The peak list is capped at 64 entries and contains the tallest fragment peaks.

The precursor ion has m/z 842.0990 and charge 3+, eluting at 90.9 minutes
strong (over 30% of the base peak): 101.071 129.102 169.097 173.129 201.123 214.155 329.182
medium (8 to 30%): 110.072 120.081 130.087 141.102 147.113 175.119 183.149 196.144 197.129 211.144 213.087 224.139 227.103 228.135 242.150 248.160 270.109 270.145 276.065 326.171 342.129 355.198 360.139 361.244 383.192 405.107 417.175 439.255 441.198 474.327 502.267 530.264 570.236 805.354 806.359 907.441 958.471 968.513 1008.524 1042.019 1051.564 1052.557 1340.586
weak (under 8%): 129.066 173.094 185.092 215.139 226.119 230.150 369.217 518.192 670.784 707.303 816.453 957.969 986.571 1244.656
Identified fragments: 147.113 -> y1+ +K, 248.160 -> y2+ +T, 361.244 -> y3+ +L, 474.327 -> y4+ +L, 1008.524 -> y8+, 1244.656 -> y10+ +HV, 907.441 -> y15++, 957.969 -> y16++ +T, 1042.019 -> y18++ +PA, 201.123 -> b2+ +TV, 329.182 -> b3+ +Q, 129.102 -> y1-H2O+, 130.087 -> y1-NH3+, 230.150 -> y2-H2O+, 173.129 -> a2+, 270.145 -> internal-PAT, 342.129 -> internal-PDE, 570.236 -> internal-PDEID, 707.303 -> internal-PDEIDH, 101.071 -> imm. Q, 110.072 -> imm. H, 120.081 -> imm. F, 958.471 -> y16++ M+1
First choice: TVQLPATPDEIDHVFEEELLTK (confidence 99%)
Formula: C113H178N26O39; Calculated monoisotopic mass: 2523.2744 Da; Intensity explained: 51%; Bond coverage: 11 of 21; From protein: Protein mono-ADP-ribosyltransferase PARP14 (PARP14, Q460N5); Position in protein: 86-107

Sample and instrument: The sample under study is from Homo sapiens. Sample conditions: material: primary macrophages; treatment: uninfected; time: 6 h; extract: phosphopeptide enrichment (iron affinity); method: Q Exactive positive DDA top10 HCD, 110 min gradient. Ions fragmented via HCD.